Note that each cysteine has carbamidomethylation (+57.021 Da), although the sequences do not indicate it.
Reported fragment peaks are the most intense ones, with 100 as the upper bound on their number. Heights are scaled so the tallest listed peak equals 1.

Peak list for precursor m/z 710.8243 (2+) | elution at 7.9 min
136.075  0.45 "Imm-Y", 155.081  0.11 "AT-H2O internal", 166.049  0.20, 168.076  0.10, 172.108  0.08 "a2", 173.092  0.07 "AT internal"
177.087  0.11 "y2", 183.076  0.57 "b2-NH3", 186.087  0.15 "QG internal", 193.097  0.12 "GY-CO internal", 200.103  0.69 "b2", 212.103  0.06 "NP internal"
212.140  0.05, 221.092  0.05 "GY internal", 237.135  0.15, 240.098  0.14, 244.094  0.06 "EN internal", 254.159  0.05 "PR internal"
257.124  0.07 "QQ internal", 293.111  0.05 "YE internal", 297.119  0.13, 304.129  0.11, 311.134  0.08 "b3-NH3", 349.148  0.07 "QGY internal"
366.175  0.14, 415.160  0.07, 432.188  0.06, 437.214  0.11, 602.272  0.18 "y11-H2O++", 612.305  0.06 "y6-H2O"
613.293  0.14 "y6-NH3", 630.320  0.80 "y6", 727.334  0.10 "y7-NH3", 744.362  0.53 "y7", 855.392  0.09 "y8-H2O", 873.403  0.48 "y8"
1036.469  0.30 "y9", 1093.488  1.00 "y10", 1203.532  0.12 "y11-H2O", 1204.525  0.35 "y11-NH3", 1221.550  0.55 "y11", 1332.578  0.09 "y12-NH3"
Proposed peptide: AQQGYENPREATG
Conf.: 99%
Calculated mass: 1419.6379 Da
Error: -2.7 ppm
Observed mass: 1419.634 Da

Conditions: Species: Medicago x varia. The peptides were not produced by a protease digestion step.